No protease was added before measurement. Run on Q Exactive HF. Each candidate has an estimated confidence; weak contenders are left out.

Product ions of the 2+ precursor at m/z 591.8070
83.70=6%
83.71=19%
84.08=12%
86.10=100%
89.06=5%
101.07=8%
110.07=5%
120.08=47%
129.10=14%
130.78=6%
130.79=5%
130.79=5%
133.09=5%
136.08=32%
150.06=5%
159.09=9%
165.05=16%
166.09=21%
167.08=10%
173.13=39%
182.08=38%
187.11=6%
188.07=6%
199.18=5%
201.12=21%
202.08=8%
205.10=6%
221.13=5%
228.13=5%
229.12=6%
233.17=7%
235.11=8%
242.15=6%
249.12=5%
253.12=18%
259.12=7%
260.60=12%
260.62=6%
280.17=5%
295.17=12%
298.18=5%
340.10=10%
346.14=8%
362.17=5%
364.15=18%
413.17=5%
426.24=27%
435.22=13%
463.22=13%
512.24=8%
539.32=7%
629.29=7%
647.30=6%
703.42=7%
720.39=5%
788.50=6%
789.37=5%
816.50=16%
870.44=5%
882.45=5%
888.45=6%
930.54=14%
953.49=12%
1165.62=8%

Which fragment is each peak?
86.10 = L/I immonium | 120.08 = F immonium | 182.08 = y1 | 136.08 = Y immonium | 426.24 = int PSIQ | 364.15 = b3 | 463.22 = b4 | 435.22 = a4 | 295.17 = y2 | 346.14 = b3-H2O | 101.07 = Q immonium | 539.32 = int PSIQI | 629.29 = b6-H2O | 647.30 = b6 | 888.45 = b8 | 720.39 = y6 | 249.12 = b2 | 298.18 = int PSI | 221.13 = a2 | 280.17 = int PSI-H2O | 870.44 = b8-H2O

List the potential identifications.
FTDVPSIQIY
Est. probability: 99%
Lower-ranked matches: none

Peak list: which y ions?
y1, y2 and y6.